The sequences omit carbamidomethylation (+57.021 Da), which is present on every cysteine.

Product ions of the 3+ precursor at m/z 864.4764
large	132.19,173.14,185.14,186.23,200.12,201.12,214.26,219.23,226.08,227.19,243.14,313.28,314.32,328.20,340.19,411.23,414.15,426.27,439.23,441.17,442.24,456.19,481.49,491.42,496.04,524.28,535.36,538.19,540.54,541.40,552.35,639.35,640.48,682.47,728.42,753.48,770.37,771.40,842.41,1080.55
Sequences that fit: {"AQILQQAGTSVLAQANQVPQNVLSL": "probable, 90%"}
PTMs: none
Chemical formula: C112H191N33O37
Precursor mass error: -0.2 ppm
Matched intensity: 33%
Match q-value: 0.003
Neutral mass: 2590.407 Da
Termini: one end was not made by the enzyme
Fragment matches: y1 132.19, y2 219.23, y7 770.37, b2 200.12, b3 313.28, b4 426.27, b6 682.47, b7 753.48

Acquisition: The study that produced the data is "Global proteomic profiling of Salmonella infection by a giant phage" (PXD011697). The sample: organism: Salmonella enterica serovar Typhimurium; material: cells; medium: M9CA medium with glucose. Digestion was done with trypsin. The mass spectrometer was Orbitrap Fusion Lumos. Low-resolution MS/MS; allow 0.5 m/z on fragment masses.